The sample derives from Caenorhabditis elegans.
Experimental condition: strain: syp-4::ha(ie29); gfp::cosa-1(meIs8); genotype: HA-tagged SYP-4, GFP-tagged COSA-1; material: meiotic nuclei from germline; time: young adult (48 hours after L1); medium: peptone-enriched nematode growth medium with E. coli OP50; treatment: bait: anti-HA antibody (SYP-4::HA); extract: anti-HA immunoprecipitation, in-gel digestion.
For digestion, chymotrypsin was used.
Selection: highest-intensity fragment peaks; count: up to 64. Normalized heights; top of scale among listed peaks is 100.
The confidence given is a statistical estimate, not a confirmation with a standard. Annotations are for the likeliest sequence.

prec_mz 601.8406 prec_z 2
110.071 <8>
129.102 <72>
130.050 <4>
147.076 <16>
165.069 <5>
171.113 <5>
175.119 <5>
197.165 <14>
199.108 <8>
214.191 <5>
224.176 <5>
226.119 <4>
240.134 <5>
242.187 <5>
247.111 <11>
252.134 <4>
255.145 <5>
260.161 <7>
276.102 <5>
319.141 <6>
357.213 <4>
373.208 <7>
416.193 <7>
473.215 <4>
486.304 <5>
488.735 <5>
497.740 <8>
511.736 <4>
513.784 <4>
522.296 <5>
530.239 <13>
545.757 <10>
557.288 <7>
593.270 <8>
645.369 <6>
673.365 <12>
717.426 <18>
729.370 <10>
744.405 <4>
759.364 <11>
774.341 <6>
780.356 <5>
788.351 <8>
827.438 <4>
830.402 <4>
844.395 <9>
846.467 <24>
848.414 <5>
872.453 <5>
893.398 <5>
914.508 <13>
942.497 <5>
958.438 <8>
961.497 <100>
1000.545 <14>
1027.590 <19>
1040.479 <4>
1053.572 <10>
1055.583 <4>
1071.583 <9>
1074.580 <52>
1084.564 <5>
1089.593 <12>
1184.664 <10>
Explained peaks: y6+ (717.43), y7+ (846.47), y8+ (961.50), y9+ (1074.58), b2+ (242.19), b3+ (357.21), b7+ (872.45), b8+ (1000.55), b9+ (1071.58), b2-H2O+ (224.18), b9-H2O+ (1053.57), a2+ (214.19)
Peptide call: KIDETREKAL
ID confidence: confident
Lower-ranked matches: nothing close
Modifications: none | Chemical formula: C51H91N15O18 | Theoretical neutral mass: 1201.6667 Da | Share of listed intensity explained: 37% | Bond coverage: 7 of 9 | Protein match: Propionyl-CoA carboxylase beta chain, mitochondrial (pccb-1, Q20676) | Residues: 36-45 | Species: Caenorhabditis elegans | Neutral mass: 1201.667 Da